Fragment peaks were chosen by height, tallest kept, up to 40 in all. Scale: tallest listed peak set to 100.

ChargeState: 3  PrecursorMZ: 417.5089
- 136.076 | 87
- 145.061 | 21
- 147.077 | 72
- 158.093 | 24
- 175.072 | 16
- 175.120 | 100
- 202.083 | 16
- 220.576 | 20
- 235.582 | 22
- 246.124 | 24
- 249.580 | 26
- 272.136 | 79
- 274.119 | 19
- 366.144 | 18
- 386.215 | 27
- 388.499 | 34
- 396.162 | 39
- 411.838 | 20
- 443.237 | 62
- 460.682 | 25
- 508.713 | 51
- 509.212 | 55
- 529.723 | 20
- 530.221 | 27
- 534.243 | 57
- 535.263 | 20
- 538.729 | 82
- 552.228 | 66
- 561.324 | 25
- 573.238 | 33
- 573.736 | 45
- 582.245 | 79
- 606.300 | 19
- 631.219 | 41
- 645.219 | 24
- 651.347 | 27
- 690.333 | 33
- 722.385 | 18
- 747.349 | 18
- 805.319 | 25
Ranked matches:
1. SSGVEFYGPNR with a calcium ion in place of two protons (+37.947 Da) (unlocalised) | 90%
Ions assigned:
175.120  y1 +R
386.215  y3 +PN
443.237  y4 +G
606.300  y5 +Y
460.682  y7^2+ +E[Cation:Ca]F
538.729  y9^2+ +GV
582.245  y10^2+ +S
388.499  y10^3+
175.072  b2 +SS
645.219  b6
158.093  y1-17
272.136  y2-17
529.723  y9-18^2+
530.221  y9-17^2+
573.238  y10-18^2+
573.736  y10-17^2+
147.077  a2
411.838  p-17^3+
145.061  SG internal
136.076  imm Y

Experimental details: Sample origin: Chlamydomonas reinhardtii. enzyme=trypsin. Mass spectrometer used: Orbitrap Exploris 480.